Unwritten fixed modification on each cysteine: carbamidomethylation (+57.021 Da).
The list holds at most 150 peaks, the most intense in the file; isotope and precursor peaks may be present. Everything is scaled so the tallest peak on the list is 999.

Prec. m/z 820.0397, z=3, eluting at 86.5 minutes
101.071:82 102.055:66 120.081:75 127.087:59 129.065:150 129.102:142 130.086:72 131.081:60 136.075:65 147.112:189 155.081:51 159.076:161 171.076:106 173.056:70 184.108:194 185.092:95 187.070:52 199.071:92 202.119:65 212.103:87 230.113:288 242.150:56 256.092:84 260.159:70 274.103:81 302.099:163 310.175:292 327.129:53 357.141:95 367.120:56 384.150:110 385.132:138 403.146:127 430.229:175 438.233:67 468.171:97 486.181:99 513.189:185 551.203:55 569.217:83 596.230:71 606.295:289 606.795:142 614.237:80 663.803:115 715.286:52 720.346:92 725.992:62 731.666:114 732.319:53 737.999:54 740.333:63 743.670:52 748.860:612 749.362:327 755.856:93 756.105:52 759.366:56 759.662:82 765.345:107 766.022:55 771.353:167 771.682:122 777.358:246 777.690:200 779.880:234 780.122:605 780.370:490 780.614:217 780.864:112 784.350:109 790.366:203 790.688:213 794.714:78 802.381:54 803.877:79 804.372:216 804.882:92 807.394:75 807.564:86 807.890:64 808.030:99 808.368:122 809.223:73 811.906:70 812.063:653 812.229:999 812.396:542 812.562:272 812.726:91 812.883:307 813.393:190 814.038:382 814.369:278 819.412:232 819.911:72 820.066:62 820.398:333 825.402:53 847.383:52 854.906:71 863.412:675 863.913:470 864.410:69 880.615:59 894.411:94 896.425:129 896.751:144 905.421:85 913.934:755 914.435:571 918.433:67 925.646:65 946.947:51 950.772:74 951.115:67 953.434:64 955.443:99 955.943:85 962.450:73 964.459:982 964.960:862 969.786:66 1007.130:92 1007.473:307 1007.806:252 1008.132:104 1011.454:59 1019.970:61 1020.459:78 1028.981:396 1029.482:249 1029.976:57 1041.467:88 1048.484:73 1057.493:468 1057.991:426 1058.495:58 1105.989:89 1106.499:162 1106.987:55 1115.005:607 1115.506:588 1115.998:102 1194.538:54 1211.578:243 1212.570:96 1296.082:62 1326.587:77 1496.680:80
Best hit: AGTDGETTTQGLDGLSERCAQYK
P(correct): 0.99
Molecular formula: C99H160N30O41S | Calculated monoisotopic mass: 2457.1078 Da | Cleavages seen: 17 of 22 | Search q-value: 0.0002 | From protein: Fructose-bisphosphate aldolase C (ALDOC, P09972) | Precursor neutral mass: 2457.097 Da | Residues whose order the peaks leave open: A1-G2, G14-L15, S16-E17, R18-A20
Peak identities:
147.112: y1
310.175: y2
438.233: y3
825.402: y6
1041.467: y8
1211.578: y10
606.295: y10++
663.803: y11++
720.346: y12++
748.860: y13++
812.883: y14++
863.412: y15++
913.934: y16++
964.459: y17++
1028.981: y18++
1057.493: y19++
1115.005: y20++
743.670: y20+++
777.358: y21+++
129.065: b2
230.113: b3
129.102: y1-H2O
130.086: y1-NH3
803.877: y14-H2O++
804.372: y14-NH3++
854.906: y15-NH3++
905.421: y16-NH3++
1019.970: y18-H2O++
1020.459: y18-NH3++
1048.484: y19-H2O++
1105.989: y20-H2O++
1106.499: y20-NH3++
212.103: b3-H2O
327.129: b4-H2O
384.150: b5-H2O
513.189: b6-H2O
614.237: b7-H2O
715.286: b8-H2O
101.071: a2
202.119: a3
814.038: precursor-H2O+++
131.081: internal GT-CO
159.076: internal GT
173.056: internal DG
187.070: internal GE
256.092: internal GTD-H2O
274.103: internal GTD
302.099: internal DGE
403.146: internal TDGE
102.055: imm(E)
136.075: imm(Y)
606.795: y10++ iso1
749.362: y13++ iso1
777.690: y21+++ iso1
814.369: precursor-H2O+++ iso1
863.913: y15++ iso1
864.410: y15++ iso2
914.435: y16++ iso1
964.960: y17++ iso1
1029.482: y18++ iso1
1029.976: y18++ iso2
1057.991: y19++ iso1
1058.495: y19++ iso2
1115.506: y20++ iso1

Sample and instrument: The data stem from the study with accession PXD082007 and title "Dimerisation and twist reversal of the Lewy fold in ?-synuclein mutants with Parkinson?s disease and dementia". Source species: Homo sapiens. The sample: material: brain; extract: sarkosyl-insoluble fraction; method: label-free LC-MS/MS, Q Exactive Plus. Proteolysis: trypsin. Fragmentation was done with HCD.